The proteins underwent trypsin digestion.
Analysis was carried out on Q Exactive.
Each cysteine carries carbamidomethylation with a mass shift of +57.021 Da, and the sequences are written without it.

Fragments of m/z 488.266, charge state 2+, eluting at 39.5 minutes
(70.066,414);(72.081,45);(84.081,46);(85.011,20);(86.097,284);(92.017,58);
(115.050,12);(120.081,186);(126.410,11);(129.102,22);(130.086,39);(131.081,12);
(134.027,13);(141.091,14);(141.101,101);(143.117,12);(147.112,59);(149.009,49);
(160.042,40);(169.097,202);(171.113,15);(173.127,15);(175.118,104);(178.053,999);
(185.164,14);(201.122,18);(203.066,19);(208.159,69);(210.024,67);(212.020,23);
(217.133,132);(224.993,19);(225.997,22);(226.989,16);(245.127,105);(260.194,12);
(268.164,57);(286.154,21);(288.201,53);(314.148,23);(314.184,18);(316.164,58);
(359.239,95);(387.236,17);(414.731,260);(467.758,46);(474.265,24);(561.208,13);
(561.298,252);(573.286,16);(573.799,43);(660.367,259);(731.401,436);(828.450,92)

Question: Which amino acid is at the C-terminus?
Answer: R = arginine.

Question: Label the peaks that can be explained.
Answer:
ion	m/z
y1 +R	175.118
y3 +LA	359.239
y4 +D	474.265
y5 +S	561.298
y6 +V	660.367
y7 +A	731.401
y8 +P	828.450
y8²⁺	414.731
b2 +FP	245.127
b3 +A	316.164
a2	217.133
internal PA-CO	141.101
internal AV-CO	143.117
internal PA	169.097
internal AV	171.113
internal SD	203.066
internal PAV	268.164
imm P	70.066
imm V	72.081
imm L/I	86.097
imm F	120.081

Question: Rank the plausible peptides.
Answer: FPAVSDLAR
Estimated probability: 99%

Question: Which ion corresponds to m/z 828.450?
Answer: m/z 828.450: y8, the last 8 residues (PAVSDLAR), charge 1+.